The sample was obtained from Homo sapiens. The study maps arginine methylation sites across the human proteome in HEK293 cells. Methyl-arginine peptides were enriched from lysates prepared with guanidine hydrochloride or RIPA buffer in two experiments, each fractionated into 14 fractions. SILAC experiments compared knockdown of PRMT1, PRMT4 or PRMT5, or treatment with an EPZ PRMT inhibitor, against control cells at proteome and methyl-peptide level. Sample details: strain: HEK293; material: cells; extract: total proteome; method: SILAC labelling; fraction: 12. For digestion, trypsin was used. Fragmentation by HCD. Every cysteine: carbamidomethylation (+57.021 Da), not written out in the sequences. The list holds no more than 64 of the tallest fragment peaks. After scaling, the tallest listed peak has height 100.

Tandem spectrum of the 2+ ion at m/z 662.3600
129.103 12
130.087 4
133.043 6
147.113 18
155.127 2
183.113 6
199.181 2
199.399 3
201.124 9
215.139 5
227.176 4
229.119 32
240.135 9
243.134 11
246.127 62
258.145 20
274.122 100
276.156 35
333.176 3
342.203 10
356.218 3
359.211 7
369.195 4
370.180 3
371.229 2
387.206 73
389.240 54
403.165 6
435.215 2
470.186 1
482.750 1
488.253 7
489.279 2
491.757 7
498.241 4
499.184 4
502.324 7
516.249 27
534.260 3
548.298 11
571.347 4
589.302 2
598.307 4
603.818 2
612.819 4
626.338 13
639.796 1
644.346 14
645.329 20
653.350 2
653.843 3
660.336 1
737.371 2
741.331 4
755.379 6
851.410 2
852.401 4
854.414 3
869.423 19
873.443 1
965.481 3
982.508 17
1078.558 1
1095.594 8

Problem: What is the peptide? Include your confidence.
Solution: VEILNEHRGEK
Confidence: probable

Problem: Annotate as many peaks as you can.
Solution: {"147.113": "y1", "276.156": "y2", "333.176": "y3", "489.279": "y4", "626.338": "y5", "755.379": "y6", "869.423": "y7", "435.215": "y7++", "982.508": "y8", "491.757": "y8++", "1095.594": "y9", "548.298": "y9++", "612.819": "y10++", "229.119": "b2", "342.203": "b3", "589.302": "b10++", "129.103": "y1-H2O", "130.087": "y1-NH3", "258.145": "y2-H2O", "737.371": "y6-H2O", "851.410": "y7-H2O", "852.401": "y7-NH3", "965.481": "y8-NH3", "482.750": "y8-H2O++", "1078.558": "y9-NH3", "603.818": "y10-H2O++", "201.124": "a2", "653.350": "precursor-H2O++", "653.843": "precursor-NH3++", "356.218": "internal-EIL"}

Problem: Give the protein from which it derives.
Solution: Structural maintenance of chromosomes protein 4 (SMC4, Q9NTJ3), residues 274 to 284.

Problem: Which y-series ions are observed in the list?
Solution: y1, y2, y3, y4, y5, y6, y7, y8, y9 and y10.

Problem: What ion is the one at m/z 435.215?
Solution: m/z 435.215, ion y7++, the last 7 residues (NEHRGEK), charge 2+.